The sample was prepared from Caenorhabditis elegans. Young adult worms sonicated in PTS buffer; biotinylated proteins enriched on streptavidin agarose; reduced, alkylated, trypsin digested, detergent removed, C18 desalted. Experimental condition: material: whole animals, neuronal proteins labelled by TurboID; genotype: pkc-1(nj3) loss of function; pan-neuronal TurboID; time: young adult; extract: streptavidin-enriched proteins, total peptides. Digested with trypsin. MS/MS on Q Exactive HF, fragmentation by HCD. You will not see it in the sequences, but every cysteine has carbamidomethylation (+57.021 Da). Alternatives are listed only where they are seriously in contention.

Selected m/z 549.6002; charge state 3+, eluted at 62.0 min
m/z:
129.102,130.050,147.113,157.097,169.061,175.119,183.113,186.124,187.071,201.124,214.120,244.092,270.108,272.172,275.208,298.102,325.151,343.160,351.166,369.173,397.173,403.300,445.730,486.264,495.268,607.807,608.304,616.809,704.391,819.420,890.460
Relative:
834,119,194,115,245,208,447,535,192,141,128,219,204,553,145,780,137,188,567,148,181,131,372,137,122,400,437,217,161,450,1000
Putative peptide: EGEVENVADDADKKK, probability 0.99
Theoretical neutral mass: 1645.7795 Da
Share of listed intensity explained: 74%
Taxon: Caenorhabditis elegans
Residues the ladder does not order: E1-G2, E3-V4, E5-N6, D10-D12
Assigned peaks:
147.11 → y1
275.21 → y2
403.30 → y3
704.39 → y6
819.42 → y7
890.46 → y8
445.73 → y8²⁺
495.27 → y9²⁺
616.81 → y11²⁺
187.07 → b2
129.10 → y1-H2O
486.26 → y9-H2O²⁺
607.81 → y11-H2O²⁺
169.06 → b2-H2O
298.10 → b3-H2O
397.17 → b4-H2O
186.12 → int(NV-CO)
214.12 → int(NV)
244.09 → int(EN)
325.15 → int(VEN-H2O)
343.16 → int(VEN)
608.30 → y11-H2O²⁺ M+1